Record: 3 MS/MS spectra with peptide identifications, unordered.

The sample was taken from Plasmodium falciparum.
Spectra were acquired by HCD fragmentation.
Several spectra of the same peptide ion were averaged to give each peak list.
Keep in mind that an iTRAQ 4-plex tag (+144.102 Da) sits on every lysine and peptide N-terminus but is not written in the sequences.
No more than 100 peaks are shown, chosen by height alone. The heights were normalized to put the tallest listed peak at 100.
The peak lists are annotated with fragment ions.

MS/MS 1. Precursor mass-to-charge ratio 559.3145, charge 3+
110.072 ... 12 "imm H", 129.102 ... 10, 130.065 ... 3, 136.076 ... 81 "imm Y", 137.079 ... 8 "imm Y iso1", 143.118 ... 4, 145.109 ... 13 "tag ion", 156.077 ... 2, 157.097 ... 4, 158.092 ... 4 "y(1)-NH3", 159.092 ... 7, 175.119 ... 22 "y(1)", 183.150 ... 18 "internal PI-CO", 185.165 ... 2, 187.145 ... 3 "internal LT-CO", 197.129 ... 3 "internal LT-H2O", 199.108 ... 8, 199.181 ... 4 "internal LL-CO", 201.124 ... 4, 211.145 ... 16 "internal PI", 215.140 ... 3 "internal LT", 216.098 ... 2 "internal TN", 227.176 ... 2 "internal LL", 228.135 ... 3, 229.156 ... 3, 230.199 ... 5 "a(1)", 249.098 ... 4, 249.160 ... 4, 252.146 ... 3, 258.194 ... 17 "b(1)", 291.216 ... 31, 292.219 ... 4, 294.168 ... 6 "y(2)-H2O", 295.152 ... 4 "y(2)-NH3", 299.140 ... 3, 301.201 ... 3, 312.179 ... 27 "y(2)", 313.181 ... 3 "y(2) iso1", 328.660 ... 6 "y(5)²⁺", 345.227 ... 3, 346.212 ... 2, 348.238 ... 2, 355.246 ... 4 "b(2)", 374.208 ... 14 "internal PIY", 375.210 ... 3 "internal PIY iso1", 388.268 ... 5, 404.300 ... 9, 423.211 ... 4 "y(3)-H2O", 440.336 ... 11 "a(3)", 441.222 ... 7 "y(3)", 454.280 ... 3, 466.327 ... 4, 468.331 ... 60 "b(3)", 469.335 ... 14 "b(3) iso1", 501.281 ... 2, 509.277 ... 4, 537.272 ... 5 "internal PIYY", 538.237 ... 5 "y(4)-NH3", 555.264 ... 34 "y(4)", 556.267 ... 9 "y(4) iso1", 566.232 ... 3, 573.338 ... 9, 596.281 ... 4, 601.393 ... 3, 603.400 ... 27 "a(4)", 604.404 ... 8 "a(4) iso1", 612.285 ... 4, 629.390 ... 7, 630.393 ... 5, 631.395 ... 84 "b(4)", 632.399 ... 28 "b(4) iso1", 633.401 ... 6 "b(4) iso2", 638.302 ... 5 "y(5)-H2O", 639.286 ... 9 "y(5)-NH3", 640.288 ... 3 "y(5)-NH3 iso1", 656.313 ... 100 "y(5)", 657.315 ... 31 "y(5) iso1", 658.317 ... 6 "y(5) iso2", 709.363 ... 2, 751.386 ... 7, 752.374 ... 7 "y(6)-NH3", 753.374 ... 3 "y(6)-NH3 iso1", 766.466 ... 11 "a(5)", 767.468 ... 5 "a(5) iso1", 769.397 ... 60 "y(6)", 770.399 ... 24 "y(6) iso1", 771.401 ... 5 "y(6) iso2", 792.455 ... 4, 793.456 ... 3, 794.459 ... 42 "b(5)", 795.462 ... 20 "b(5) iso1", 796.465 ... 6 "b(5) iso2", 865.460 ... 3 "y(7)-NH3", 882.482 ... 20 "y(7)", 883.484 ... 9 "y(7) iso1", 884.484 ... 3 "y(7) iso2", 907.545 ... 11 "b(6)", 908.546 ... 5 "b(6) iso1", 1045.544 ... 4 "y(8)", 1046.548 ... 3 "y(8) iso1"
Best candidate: LPIYYLLTNEHR
Confidence: 0.99

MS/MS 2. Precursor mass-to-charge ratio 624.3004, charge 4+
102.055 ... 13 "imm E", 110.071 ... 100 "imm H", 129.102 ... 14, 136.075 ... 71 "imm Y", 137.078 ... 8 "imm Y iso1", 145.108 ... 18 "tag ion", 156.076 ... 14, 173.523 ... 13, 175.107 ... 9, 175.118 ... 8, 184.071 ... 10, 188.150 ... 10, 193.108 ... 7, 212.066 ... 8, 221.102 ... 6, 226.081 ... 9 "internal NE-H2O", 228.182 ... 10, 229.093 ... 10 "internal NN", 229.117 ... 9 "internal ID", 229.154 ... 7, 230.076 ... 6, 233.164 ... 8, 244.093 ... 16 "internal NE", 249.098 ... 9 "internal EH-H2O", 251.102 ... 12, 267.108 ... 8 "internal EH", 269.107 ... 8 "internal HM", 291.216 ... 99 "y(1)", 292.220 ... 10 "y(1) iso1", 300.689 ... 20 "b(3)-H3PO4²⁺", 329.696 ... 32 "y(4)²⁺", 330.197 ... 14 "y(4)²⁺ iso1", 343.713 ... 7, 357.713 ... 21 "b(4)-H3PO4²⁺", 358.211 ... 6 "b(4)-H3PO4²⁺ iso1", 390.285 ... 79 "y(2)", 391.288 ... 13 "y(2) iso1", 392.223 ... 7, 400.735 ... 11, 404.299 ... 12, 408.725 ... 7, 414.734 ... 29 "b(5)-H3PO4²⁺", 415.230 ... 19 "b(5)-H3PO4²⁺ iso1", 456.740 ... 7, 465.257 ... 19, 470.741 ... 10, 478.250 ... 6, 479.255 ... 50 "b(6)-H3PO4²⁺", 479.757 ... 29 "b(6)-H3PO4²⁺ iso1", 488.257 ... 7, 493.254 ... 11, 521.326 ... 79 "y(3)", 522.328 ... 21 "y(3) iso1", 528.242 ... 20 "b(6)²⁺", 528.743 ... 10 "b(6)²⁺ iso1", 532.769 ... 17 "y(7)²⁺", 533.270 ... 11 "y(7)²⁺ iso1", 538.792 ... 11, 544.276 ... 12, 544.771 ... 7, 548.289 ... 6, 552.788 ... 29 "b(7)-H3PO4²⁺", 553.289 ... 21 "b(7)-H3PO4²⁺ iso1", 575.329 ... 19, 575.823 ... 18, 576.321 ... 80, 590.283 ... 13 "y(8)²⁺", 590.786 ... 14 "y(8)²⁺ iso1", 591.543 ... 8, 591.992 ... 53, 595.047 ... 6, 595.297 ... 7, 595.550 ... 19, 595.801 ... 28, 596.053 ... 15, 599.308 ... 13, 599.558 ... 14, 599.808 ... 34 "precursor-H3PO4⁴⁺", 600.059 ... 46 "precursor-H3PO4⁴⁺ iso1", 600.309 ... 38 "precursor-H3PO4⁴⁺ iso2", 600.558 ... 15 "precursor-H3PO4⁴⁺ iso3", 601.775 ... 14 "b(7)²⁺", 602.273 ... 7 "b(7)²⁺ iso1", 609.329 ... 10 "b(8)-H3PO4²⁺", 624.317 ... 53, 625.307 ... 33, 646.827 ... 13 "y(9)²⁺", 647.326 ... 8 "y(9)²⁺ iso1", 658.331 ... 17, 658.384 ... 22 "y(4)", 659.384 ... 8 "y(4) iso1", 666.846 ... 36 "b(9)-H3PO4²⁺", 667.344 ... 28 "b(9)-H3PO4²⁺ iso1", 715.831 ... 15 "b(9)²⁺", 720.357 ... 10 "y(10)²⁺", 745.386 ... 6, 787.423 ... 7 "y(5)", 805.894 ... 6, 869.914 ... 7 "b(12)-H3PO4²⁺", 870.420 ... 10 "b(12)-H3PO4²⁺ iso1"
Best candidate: KNS[Phospho]NNEFIDYNEHMVK
Confidence: 0.99

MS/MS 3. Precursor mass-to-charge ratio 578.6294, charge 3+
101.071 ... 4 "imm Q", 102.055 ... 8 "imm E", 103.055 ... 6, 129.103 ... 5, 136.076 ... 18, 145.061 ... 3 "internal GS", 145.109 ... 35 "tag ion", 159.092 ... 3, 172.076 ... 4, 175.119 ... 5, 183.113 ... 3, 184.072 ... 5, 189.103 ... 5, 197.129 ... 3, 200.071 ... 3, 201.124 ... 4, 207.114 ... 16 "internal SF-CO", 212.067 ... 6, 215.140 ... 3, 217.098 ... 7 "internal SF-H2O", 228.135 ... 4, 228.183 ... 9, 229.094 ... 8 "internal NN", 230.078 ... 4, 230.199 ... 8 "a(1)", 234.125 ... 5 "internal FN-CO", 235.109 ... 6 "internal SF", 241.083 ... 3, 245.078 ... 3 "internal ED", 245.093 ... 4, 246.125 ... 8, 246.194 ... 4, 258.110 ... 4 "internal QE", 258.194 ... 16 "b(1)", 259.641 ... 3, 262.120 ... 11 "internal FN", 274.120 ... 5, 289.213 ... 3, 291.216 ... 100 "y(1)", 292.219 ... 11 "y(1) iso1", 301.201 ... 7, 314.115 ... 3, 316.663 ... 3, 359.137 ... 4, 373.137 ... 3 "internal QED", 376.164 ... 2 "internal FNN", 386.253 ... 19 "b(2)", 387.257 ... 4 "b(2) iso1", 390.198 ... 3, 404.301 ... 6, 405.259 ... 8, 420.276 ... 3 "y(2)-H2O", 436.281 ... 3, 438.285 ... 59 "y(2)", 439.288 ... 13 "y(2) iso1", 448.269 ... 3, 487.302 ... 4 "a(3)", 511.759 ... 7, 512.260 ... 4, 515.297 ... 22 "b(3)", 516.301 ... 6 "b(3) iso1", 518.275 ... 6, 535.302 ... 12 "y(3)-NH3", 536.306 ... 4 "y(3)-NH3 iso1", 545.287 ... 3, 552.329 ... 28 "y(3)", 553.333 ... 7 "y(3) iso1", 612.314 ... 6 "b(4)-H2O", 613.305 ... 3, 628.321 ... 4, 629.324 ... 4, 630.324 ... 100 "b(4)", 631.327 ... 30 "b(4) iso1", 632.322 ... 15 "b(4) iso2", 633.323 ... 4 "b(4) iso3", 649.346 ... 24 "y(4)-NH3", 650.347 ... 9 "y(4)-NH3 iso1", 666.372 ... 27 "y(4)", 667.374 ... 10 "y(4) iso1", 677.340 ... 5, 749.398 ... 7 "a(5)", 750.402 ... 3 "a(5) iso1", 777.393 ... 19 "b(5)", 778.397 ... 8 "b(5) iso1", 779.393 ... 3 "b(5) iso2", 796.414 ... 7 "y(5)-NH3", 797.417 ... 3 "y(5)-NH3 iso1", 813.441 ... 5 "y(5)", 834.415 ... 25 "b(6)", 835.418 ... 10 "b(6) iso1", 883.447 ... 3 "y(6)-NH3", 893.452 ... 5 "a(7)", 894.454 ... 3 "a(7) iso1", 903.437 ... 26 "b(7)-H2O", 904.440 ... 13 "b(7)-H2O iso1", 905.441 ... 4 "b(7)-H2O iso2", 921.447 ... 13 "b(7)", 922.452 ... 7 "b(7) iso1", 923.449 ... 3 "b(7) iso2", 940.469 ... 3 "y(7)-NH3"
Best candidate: IQEDFGSFNNFK
Confidence: 0.99